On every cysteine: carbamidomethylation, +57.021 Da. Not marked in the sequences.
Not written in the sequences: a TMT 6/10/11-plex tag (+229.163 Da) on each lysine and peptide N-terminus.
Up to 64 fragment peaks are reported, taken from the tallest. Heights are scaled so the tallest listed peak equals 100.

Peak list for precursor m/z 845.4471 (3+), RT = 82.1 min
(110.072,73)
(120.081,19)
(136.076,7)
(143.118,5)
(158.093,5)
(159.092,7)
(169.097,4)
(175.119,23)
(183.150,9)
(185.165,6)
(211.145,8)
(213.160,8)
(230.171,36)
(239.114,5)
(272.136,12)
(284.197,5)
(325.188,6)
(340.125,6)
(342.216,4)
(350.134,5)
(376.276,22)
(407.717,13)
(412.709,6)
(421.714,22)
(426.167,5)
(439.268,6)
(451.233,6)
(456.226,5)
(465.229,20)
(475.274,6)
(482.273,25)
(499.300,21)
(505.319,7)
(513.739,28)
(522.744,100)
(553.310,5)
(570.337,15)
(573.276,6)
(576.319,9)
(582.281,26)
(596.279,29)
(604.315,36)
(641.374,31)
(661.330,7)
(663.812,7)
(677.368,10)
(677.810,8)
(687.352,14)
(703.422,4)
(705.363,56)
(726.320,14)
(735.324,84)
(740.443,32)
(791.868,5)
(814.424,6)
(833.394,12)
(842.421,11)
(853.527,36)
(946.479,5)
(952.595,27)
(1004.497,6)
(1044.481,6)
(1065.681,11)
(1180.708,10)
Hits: {"TGSETHSDFYDIVLVAAPLNR": "99%"}
Elemental formula: C110[13C]4H177N28[15N]O36 | Monoisotopic mass: 2533.3016 Da | Share of listed intensity explained: 87% | Taxon: Mus musculus | Precursor neutral mass: 2533.319 Da | Order not fixed by the main ion series: T1-S3, P18-N20
Fragment annotation:
ion	m/z
imm H	110.072
imm F	120.081
imm Y	136.076
y1-NH3	158.093
int. AP	169.097
y1	175.119
int. PL-CO	183.150
int. IV-CO	185.165
int. PL	211.145
int. IV	213.160
whole tag	230.171
int. TH	239.114
y2-NH3	272.136
int. LVA	284.197
int. PLN	325.188
int. HSD	340.125
int. SDF	350.134
b6-H2O++	412.709
b6++	421.714
int. DFY	426.167
b7-H2O++	456.226
b7++	465.229
b3	475.274
y4-NH3	482.273
y4	499.300
b8-H2O++	513.739
b8++	522.744
y5-NH3	553.310
y5	570.337
a4	576.319
b9++	596.279
b4	604.315
y6	641.374
a5	677.368
b10++	677.810
b5-H2O	687.352
b5	705.363
b11-H2O++	726.320
b11++	735.324
y7	740.443
b12++	791.868
a6	814.424
b6	842.421
y8	853.527
y9	952.595
b8	1044.481
y10	1065.681
y11	1180.708

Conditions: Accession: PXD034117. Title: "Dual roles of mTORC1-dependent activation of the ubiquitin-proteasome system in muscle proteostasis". Species: Mus musculus. Experimental condition: material: skeletal muscle. enzyme=trypsin. The mass spectrometer was Q Exactive HF.